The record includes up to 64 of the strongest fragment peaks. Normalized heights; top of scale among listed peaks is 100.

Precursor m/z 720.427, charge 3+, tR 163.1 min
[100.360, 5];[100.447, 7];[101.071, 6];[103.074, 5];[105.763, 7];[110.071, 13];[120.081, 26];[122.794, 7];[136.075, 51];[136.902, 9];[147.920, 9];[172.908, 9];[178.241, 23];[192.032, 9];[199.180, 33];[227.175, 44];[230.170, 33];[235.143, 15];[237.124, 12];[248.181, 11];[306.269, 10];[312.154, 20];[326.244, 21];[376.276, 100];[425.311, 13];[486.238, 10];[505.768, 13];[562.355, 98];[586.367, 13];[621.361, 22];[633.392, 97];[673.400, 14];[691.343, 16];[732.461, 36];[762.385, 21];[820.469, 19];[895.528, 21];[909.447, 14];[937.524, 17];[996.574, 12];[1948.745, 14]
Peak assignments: 376.276 is y1, 562.355 is y2, 633.392 is y3, 732.461 is y4, 895.528 is y5, 996.574 is y6, 227.175 is b2, 326.244 is b3, 425.311 is b4, 199.180 is a2, 312.154 is internal PVD, 136.075 is Imm-Y, 230.170 is cleaved tag
Leading candidate: LLVVSNPVDILTYVAWK(tmt) [very likely, 95%]
Modifications: a TMT 6/10/11-plex tag on K17
Chemical formula: C101[13C]4H168N21[15N]O26
Monoisotopic mass: 2158.2605 Da
Bonds covered: 9 of 16
Observed mass: 2158.259 Da
Residues whose order the peaks leave open: S5-L11

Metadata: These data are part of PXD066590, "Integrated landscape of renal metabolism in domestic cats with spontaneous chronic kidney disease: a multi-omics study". Species: Felis catus. The sample: material: kidney medulla. The digest was prepared with trypsin. The instrument used was Orbitrap Fusion Lumos.